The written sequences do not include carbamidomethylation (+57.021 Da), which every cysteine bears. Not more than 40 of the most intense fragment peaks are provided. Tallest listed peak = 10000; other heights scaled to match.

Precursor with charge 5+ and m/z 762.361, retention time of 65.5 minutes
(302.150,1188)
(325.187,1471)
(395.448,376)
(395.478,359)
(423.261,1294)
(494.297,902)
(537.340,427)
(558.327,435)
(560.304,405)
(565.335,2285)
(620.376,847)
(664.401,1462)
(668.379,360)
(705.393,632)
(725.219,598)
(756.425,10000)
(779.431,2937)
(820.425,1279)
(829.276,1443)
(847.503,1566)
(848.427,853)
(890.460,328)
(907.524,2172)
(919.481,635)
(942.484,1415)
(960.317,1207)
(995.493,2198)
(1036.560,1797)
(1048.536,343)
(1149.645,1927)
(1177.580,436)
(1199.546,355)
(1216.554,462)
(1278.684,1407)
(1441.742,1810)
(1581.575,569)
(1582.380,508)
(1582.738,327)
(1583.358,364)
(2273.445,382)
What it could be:
1) NADM[Oxidation]HEDMQETAVHTAAAALDKYEIEKDVAAYIK (85%)
2) something else (15%)
PTMs: oxidation on M4 | Chemical formula: C163H255N43O58S2 | Calculated mass: 3806.7768 Da | Share of listed intensity explained: 41% | Bond coverage: 12 of 33 | Protein match: Probable dynein light chain (Q94748) | Organism: Schistosoma mansoni | Precursor neutral mass: 3806.769 Da | Order not shown by the fragments: N1-D7, Q9-K22, Y32-K34
Peaks accounted for: 423.261 y3 | 494.297 y4 | 565.335 y5 | 664.401 y6 | 779.431 y7 | 829.276 b7 | 907.524 y8 | 960.317 b8 | 1036.560 y9 | 1149.645 y10 | 1278.684 y11 | 1441.742 y12

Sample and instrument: The sample derives from Schistosoma mansoni. Sample conditions: material: esophageal fragment; time: adult, 45 days after mouse infection. The sample was digested using trypsin.